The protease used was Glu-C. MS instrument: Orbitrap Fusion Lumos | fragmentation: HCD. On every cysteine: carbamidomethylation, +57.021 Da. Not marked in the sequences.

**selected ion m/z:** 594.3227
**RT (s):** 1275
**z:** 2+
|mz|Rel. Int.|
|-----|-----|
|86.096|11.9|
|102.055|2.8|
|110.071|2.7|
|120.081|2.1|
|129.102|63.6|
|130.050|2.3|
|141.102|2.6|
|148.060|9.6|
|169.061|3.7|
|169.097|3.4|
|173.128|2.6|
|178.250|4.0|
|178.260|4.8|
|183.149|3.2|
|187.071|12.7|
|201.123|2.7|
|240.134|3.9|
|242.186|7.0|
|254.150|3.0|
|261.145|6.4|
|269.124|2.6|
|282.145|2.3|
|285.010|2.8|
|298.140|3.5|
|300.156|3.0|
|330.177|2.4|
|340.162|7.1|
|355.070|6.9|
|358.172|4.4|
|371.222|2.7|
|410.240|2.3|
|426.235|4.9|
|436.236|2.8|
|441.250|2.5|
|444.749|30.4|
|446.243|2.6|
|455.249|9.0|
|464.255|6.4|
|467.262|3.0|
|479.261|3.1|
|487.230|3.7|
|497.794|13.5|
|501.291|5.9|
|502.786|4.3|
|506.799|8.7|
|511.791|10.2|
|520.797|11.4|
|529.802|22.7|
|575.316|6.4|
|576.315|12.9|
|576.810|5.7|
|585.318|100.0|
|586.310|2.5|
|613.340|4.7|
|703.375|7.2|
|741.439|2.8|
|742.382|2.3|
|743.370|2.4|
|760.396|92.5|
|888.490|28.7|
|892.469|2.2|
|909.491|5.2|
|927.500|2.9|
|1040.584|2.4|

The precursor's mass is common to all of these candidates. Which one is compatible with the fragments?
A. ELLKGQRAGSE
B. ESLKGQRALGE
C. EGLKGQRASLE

C

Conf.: 99%
Labelled peaks: parent-18^2+ at 585.318, y7 at 760.396, y8^2+ at 444.749, y8 at 888.490, y10^2+ at 529.802, b2 at 187.071, Imm-L/I at 86.096, b10^2+ at 520.797, b10-18^2+ at 511.791, y1 at 148.060, b9-18^2+ at 455.249, y6 at 703.375, internal LK at 242.186, y5 at 575.316, y2 at 261.145, b9^2+ at 464.255, y9^2+ at 501.291, b9-18 at 909.491, b2-18 at 169.061, b5-18 at 467.262, b3 at 300.156, b9 at 927.500, y8-17^2+ at 436.236, a1 at 102.055, internal SL at 201.123, internal SL-28 at 173.128, b10 at 1040.584, y7-17 at 743.370, b4-18 at 410.240, b3-18 at 282.145, y7-18 at 742.382, y1-18 at 130.050